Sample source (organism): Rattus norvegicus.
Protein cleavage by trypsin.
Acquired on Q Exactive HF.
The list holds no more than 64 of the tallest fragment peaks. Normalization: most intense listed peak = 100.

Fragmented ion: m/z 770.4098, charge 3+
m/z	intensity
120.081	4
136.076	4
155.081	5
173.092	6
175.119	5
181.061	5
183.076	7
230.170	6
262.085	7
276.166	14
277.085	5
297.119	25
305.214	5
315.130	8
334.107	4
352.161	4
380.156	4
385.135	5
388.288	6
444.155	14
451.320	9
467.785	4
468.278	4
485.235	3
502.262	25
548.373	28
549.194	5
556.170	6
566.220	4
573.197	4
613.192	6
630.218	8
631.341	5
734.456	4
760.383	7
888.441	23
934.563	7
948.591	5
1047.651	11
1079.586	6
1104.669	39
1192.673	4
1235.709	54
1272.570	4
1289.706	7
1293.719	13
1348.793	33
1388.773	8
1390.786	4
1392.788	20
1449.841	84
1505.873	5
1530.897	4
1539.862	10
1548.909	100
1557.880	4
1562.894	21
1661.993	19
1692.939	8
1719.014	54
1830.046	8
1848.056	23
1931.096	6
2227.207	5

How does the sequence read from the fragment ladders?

Taking the precursor at m/z 770.4098 with its charge of 3+, we get a neutral mass of 2308.208 Da.

y series (read from the C-terminus; start 19.018, water plus a proton):
y1 175.119: +156.101 = R
y2 276.166: +101.047 = T
y4 502.262: +226.096 = maybe E + P; order not shown
y5 934.563: +432.301 = K(+304.21)
y6 1047.651: +113.088 = L/I
y7 1104.669: +57.018 = G
y8 1235.709: +131.040 = M
y9 1348.793: +113.084 = L/I
y10 1449.841: +101.048 = T
y11 1548.909: +99.068 = V
y12 1661.993: +113.084 = L/I
y13 1719.014: +57.021 = G
y14 1848.056: +129.042 = E
MH+ minus the last y ion: 461.16 = a gap, left open

Reading, N- to C-terminus: [461.16]EGLVTLMGLK[TMTpro][226.096]TR (unresolved stretches are given as masses). Mass does not tell L from I, so L stands for either.

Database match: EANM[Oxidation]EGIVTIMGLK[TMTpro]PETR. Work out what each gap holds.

Gap 461.16 -> EANM[Oxidation] (461.158)
Gap 226.096 -> PE (226.095)
Total: 2308.209 Da calculated, 2308.208 Da from the precursor.

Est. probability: 99%
Labelled peaks:
a2 173.09
y1 175.12
b2-H2O 183.08
internal NM[Oxidation] 262.09
y2 276.17
internal M[Oxidation]E 277.09
b3-H2O 297.12
whole tag 305.21
b3 315.13
internal M[Oxidation]EG 334.11
b4-H2O 444.16
y5(2+) 467.79
y4-NH3 485.24
y4 502.26
b5-H2O 573.20
b6-H2O 630.22
internal MGLK[TMTpro] 734.46
y5 934.56
y6 1047.65
y7 1104.67
y8 1235.71
y9 1348.79
y10 1449.84
y11-H2O 1530.90
y11 1548.91
y12 1661.99
y13 1719.01
y14-H2O 1830.05
y14 1848.06
y15-CH4SO 1931.10